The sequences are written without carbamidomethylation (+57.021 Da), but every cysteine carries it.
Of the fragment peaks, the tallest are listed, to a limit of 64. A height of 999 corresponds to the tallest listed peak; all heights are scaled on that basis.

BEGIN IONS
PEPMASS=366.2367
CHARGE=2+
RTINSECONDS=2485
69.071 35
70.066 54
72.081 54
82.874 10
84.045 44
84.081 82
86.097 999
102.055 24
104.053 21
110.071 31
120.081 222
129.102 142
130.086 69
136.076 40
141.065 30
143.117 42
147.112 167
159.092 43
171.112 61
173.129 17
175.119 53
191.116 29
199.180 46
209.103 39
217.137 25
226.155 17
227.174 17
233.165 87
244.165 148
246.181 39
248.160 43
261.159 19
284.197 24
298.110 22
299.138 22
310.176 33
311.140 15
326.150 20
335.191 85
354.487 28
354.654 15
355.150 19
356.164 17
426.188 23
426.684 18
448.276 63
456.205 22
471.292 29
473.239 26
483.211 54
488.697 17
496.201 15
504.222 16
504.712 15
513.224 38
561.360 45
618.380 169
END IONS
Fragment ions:
  147.112 y1
  248.160 y2
  335.191 y3
  448.276 y4
  561.360 y5
  618.380 y6
  171.112 b2
  284.197 b3
  129.102 y1-H2O
  130.086 y1-NH3
  143.117 a2
  199.180 int. LL-CO
  227.174 int. LL
  84.081 immonium K-NH3
  86.097 immonium L/I
Sequence: LGLLSTK (almost certain, 99%)
Monoisotopic mass: 730.4589 Da; Mass error: -0.1 ppm; From protein: Integrin alpha-2 domain-containing protein (100117073, A0A7M7LUC0); Organism: Nasonia vitripennis; Order taken from the database: none

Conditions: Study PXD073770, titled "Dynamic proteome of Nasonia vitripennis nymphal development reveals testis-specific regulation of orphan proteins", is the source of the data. Sample origin: Nasonia vitripennis. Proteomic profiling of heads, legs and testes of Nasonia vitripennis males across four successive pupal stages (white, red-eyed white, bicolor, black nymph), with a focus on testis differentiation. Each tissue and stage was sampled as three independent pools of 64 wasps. Digest: trypsin. Instrument of acquisition: Q Exactive HF.